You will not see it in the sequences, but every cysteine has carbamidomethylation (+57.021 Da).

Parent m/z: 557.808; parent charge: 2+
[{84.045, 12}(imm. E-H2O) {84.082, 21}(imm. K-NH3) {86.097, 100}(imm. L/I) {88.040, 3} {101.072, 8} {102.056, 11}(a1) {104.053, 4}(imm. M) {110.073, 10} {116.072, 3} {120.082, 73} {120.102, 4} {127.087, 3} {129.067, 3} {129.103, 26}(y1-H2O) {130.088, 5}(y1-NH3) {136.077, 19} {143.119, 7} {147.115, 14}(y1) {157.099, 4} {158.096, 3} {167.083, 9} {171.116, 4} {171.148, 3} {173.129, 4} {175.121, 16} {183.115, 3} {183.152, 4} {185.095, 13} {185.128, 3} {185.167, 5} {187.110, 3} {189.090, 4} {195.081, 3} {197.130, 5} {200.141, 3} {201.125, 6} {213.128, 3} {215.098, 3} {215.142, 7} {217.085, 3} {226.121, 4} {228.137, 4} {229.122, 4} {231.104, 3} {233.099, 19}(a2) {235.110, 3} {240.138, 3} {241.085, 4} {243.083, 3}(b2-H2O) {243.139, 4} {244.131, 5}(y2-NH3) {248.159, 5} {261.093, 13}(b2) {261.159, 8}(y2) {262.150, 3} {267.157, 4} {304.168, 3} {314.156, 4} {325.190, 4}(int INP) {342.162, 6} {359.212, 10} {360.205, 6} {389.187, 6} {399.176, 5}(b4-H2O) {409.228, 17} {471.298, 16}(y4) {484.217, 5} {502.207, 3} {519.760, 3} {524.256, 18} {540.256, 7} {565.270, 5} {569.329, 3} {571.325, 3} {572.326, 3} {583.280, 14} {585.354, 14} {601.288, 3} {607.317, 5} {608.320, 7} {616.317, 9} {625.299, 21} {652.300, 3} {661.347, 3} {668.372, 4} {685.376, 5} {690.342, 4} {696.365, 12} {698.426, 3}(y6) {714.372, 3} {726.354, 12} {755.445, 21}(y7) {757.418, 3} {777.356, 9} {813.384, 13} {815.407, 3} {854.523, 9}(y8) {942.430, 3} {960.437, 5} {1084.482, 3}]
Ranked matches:
#1 EMVGINPLNK	confident, 99%
PTMs: none | Theoretical neutral mass: 1113.5852 Da | Share of listed intensity explained: 36% | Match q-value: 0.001 | Protein: C-type lectin domain family 4 member E (CLEC4E, Q9ULY5) | Location: 206-215 | Measured neutral mass: 1113.601 Da | Termini: one end was not made by the enzyme

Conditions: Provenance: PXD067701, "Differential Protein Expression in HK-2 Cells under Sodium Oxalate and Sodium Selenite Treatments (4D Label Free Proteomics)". The sample under study is from Homo sapiens. Conditions of this sample: strain: HK-2; material: cells. Protease for the digest: trypsin. MS instrument: Q Exactive | fragmentation: HCD.